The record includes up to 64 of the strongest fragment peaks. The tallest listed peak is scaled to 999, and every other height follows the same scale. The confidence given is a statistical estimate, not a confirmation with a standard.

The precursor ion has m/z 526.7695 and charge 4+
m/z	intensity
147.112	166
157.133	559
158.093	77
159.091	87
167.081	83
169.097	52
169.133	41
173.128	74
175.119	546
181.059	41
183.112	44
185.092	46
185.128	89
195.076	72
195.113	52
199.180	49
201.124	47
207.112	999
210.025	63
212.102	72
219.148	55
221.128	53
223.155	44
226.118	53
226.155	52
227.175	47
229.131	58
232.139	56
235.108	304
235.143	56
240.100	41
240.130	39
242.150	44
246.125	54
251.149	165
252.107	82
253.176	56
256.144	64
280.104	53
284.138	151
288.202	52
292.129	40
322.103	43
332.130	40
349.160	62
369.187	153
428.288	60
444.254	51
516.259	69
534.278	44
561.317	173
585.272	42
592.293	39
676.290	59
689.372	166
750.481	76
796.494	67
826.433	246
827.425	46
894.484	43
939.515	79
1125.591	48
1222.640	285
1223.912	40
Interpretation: AYAIDPNHPWLHQC[Carbamidomethyl]LIR
Estimated confidence: 99%
Other contenders: n/a
Molecular formula: C96H142N28O24S
Calculated monoisotopic mass: 2103.0472 Da
Matched intensity: 66%
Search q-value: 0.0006
Ion assignments: 157.133 [internal AI-CO], 158.093 [y1-NH3], 159.091 [W immonium], 175.119 [y1], 185.128 [internal AI], 199.180 [internal LI-CO], 207.112 [a2], 212.102 [internal PN], 223.155 [internal LH-CO], 227.175 [internal LI], 235.108 [b2], 251.149 [internal LH], 252.107 [internal NH], 256.144 [internal PW-CO], 284.138 [internal PW], 288.202 [y2], 349.160 [internal PNH], 534.278 [internal HPWL], 561.317 [y4], 689.372 [y5], 826.433 [y6], 939.515 [y7], 1125.591 [y8], 1222.640 [y9]

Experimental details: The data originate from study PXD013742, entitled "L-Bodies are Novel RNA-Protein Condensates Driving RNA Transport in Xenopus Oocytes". The sample under study is from Xenopus laevis. Experimental condition: material: oocyte lysate, cross-linked, size-exclusion void-volume fractions; time: stage II oocyte. Enzyme: trypsin. Measurements were performed with Q Exactive as the instrument.